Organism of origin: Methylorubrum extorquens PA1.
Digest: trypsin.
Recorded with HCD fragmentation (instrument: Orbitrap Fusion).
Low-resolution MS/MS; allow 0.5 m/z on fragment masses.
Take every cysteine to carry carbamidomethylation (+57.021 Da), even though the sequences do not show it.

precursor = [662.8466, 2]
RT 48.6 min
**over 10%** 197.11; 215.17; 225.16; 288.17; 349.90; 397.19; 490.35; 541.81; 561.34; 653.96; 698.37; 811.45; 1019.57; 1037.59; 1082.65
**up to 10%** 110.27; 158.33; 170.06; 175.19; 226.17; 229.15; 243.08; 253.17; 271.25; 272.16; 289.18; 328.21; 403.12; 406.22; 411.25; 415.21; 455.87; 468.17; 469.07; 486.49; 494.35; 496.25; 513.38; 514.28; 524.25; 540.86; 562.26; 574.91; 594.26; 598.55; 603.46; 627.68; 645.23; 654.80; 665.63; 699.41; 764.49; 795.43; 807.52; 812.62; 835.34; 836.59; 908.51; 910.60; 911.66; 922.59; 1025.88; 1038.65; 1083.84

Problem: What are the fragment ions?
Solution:
- 175.19: y1
- 288.17: y2
- 490.35: y4
- 561.34: y5
- 698.37: y6
- 349.90: y6²⁺
- 811.45: y7
- 406.22: y7²⁺
- 910.60: y8
- 455.87: y8²⁺
- 513.38: y9²⁺
- 1082.65: y10
- 541.81: y10²⁺
- 598.55: y11²⁺
- 243.08: b2
- 415.21: b4
- 514.28: b5
- 764.49: b7
- 835.34: b8
- 922.59: b9
- 1037.59: b10
- 271.25: y2-NH3
- 225.16: b2-H2O
- 397.19: b4-H2O
- 496.25: b5-H2O
- 1019.57: b10-H2O
- 215.17: a2
- 807.52: a8
- 653.96: p-H2O²⁺
- 562.26: y5 isotope
- 699.41: y6 isotope
- 812.62: y7 isotope
- 911.66: y8 isotope
- 1038.65: b10 isotope
- 1083.84: y10 isotope

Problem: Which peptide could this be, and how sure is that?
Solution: EIGDVIHASDLR (99%)

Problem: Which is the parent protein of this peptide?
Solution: Large ribosomal subunit protein bL25 (rplY, A9W5L4), residues 155 to 166.

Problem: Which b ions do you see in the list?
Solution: b2, b4, b5, b7, b8, b9 and b10.

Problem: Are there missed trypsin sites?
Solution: Zero.